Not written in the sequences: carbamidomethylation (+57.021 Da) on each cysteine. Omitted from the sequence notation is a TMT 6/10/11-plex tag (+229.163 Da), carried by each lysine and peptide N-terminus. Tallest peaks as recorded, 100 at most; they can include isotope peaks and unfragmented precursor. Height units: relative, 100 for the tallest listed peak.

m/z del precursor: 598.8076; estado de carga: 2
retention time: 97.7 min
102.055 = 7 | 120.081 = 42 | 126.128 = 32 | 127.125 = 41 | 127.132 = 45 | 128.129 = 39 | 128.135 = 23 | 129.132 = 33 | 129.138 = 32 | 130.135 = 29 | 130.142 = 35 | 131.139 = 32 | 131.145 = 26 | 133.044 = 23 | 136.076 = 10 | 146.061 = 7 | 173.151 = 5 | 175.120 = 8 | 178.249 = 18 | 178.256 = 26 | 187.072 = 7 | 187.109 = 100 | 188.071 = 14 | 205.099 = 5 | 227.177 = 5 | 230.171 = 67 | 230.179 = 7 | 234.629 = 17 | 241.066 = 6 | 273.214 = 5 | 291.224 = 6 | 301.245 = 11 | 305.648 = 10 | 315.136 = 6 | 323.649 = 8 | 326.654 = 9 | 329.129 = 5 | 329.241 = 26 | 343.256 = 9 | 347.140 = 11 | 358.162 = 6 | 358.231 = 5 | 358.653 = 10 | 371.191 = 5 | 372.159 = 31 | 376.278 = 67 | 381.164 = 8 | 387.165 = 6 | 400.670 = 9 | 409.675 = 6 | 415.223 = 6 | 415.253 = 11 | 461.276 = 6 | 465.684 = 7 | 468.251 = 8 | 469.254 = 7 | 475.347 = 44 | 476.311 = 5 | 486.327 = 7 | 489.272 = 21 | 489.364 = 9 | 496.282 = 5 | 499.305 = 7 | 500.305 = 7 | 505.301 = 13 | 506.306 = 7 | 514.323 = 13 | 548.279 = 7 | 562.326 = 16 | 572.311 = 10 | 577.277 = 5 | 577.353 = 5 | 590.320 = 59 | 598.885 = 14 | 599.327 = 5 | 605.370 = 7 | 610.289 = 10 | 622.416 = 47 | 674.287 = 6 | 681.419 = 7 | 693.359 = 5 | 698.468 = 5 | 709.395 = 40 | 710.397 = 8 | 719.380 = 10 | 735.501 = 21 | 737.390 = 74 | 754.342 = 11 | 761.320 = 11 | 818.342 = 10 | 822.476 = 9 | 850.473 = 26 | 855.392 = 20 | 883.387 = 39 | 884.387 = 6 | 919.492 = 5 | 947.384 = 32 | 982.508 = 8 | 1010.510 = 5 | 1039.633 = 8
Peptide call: VCTFICPA 0.98
Mods: only the fixed ones; Calculated mass: 1195.5932 Da; Intensity explained: 54%; Bond coverage: 6 of 7; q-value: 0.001
Ions assigned:
120.081: F immonium
126.128: reporter ion
127.125: reporter ion
127.132: reporter ion
128.129: reporter ion
128.135: reporter ion
129.132: reporter ion
129.138: reporter ion
130.135: reporter ion
130.142: reporter ion
131.139: reporter ion
131.145: reporter ion
133.044: C(cam) immonium
187.109: y2
230.171: whole tag
301.245: a1
329.129: y3-H2O
329.241: b1
347.140: y3
461.276: a2
489.272: b2
562.326: a3
572.311: b3-H2O
590.320: b3
709.395: a4
710.397: a4 M+1
719.380: b4-H2O
737.390: b4
822.476: a5
850.473: b5
982.508: a6
1010.510: b6

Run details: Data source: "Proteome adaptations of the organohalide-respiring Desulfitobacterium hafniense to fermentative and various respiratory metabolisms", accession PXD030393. Origin (species): Desulfitobacterium hafniense DCB-2. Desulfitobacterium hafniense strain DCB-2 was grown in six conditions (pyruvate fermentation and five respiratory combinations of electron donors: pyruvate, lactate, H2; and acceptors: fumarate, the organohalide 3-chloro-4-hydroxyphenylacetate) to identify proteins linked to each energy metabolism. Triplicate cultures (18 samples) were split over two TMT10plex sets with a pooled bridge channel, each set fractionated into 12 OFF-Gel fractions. Sample details: strain: DCB-2; material: cells; extract: OFF-Gel peptide fraction; fraction: 06. Proteolysis was carried out with trypsin. Spectra from Orbitrap Fusion Lumos, fragmentation method HCD.